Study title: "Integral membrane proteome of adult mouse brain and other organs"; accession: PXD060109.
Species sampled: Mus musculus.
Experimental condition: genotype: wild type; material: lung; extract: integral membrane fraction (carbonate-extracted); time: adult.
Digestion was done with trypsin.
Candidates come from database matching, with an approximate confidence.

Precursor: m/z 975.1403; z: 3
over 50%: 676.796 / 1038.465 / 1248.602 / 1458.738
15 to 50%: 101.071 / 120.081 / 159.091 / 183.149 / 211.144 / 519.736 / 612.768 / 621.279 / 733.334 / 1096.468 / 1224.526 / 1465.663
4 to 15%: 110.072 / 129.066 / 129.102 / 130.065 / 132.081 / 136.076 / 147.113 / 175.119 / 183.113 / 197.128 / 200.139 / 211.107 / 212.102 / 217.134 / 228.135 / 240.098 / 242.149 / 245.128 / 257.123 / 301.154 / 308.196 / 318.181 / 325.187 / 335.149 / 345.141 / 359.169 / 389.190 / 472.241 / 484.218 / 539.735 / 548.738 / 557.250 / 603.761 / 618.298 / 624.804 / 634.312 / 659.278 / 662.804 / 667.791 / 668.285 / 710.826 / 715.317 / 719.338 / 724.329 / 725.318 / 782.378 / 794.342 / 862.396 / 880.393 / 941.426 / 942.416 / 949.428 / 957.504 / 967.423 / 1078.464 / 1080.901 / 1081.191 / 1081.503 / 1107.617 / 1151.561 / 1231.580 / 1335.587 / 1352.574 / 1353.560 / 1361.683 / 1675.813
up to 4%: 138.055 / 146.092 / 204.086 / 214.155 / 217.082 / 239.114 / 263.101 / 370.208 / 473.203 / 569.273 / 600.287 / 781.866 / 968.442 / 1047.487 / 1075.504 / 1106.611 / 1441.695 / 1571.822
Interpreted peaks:
Q immonium: 101.07
H immonium: 110.07
F immonium: 120.08
W immonium: 159.09
y1: 175.12
internal LP-CO: 183.15
internal LP: 211.14
internal QL-CO: 214.16
internal SE: 217.08
internal PF-CO: 217.13
internal HT: 239.11
internal QL: 242.15
internal PF: 245.13
internal QQ: 257.12
internal DF: 263.10
internal PIP: 308.20
y2: 335.15
internal TQD: 345.14
internal QQL: 370.21
b4: 389.19
b9 2+: 484.22
y7 2+: 519.74
b10-H2O 2+: 539.74
b10 2+: 548.74
b6-H2O: 600.29
b11-H2O 2+: 603.76
b11 2+: 612.77
b6: 618.30
y9 2+: 624.80
y4: 634.31
b12-H2O 2+: 667.79
b12-NH3 2+: 668.29
b12 2+: 676.80
b7-H2O: 715.32
b13-H2O 2+: 724.33
b7: 733.33
b14 2+: 781.87
y5: 794.34
b8: 880.39
b9: 967.42
y7: 1038.47
b10-H2O: 1078.46
b10: 1096.47
b11: 1224.53
y9-NH3: 1231.58
y9: 1248.60
b12: 1352.57
y10: 1361.68
y11: 1458.74
b13: 1465.66
y12: 1571.82
b15: 1675.81
Ranked matches:
- PGPHTQDFSEQQLPIPLPFC[+57.0215]WLC[+57.0215]R [confident, 99%]
Mods: carbamidomethylation on C20 and carbamidomethylation on C23
Share of listed intensity explained: 72%
Bond coverage: 16 of 23
Organism: Mus musculus
Neutral mass: 2922.399 Da